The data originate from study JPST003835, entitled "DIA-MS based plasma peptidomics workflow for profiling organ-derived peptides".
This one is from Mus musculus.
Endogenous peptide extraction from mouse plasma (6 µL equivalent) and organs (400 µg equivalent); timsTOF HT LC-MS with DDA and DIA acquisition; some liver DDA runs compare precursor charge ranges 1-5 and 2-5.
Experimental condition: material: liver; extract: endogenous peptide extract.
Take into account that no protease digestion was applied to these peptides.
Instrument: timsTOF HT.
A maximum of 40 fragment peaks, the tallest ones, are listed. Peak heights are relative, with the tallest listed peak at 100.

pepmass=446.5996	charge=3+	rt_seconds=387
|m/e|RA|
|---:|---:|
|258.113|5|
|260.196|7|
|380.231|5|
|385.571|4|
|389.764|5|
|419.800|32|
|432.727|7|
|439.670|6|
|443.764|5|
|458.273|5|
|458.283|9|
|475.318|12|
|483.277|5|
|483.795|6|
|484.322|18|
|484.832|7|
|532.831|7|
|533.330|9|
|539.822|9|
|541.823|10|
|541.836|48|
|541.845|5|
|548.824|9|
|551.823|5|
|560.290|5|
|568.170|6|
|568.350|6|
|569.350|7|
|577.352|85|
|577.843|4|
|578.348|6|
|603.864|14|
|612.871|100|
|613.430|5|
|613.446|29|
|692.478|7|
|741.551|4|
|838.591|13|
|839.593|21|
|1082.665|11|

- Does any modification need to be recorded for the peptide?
  Yes, specifically acetylation on the N-terminus.

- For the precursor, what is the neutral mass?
  Computed: 1336.777 Da. Method: (m/z − 1.00728) × 3.

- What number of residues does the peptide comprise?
  Peptide length = 12 residues.

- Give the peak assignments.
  [(260.196, "y2"), (613.446, "y5"), (838.591, "y7"), (419.800, "y7²⁺"), (484.322, "y8²⁺"), (1082.665, "y9"), (541.836, "y9²⁺"), (577.352, "y10²⁺"), (612.871, "y11²⁺"), (475.318, "y8-H2O²⁺"), (532.831, "y9-H2O²⁺"), (568.350, "y10-H2O²⁺"), (603.864, "y11-H2O²⁺"), (533.330, "y9-H2O²⁺+i")]

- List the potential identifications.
  (+42.01)-AAADEPKPKKLK
How sure: very strong
Not ruled out: none found

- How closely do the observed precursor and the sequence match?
  That is an error of +4.1 ppm, since the calculated m/z is 446.5978.

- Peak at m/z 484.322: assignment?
  The identity of the m/z 484.322 peak is y8²⁺: the last 8 residues (EPKPKKLK), charge 2+.